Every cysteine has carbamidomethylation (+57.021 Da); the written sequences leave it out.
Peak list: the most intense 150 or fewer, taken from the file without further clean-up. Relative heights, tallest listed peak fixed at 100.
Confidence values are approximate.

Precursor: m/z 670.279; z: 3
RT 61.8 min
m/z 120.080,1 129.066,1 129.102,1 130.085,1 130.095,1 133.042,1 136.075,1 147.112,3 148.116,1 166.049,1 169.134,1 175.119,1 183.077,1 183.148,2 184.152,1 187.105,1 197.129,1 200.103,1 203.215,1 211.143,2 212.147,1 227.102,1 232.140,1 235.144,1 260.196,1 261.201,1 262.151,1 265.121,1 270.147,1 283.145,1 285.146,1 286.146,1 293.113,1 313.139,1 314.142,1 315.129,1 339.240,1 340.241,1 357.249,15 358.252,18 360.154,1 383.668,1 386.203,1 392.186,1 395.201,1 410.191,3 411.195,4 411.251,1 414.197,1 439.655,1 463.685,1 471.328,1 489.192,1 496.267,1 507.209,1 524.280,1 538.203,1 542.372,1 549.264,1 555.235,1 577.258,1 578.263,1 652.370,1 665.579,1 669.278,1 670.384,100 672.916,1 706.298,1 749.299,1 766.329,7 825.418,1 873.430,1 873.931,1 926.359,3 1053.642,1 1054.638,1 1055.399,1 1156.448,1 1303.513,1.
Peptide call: AQDVYEFTECPNCYGR
Certainty: 0.99
Not ruled out: none in contention
Modifications: only the fixed ones | Chemical formula: C85H121N23O30S2 | Theoretical neutral mass: 2007.8091 Da | Bond coverage: 13 of 15 | From protein: Proteasome subunit alpha type-2 (KIW84_066451, A0A9D5ADU8) | Position in protein: 114-129 | Organism: Pisum sativum | Measured neutral mass: 2007.815 Da
Ions assigned: y1+ +R 175.119, y2+ +G 232.140, y3+ +Y 395.201, y4+ +C 555.235, y6+ +PN 766.329, y6++ 383.668, y7+ +C 926.359, y7++ 463.685, y8+ +E 1055.399, y9+ +T 1156.448, y10+ +F 1303.513, b2+ +AQ 200.103, b3+ +D 315.129, b4+ +V 414.197, b5+ +Y 577.258, b6+ +E 706.298, y4-NH3+ 538.203, y6-NH3+ 749.299, b2-NH3+ 183.077, a4+ 386.203, a5+ 549.264, internal DVYE 507.209, F immonium 120.080, C(cam) immonium 133.042, Y immonium 136.075, b5+ isotope 578.263

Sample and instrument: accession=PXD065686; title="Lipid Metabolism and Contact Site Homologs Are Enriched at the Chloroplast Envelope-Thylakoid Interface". Origin (species): Lathyrus oleraceus. The sample: material: chloroplast membrane fraction; extract: sucrose gradient membrane fraction, in-gel tryptic digest. The proteins were cleaved with trypsin. Analysis was carried out on Orbitrap Eclipse.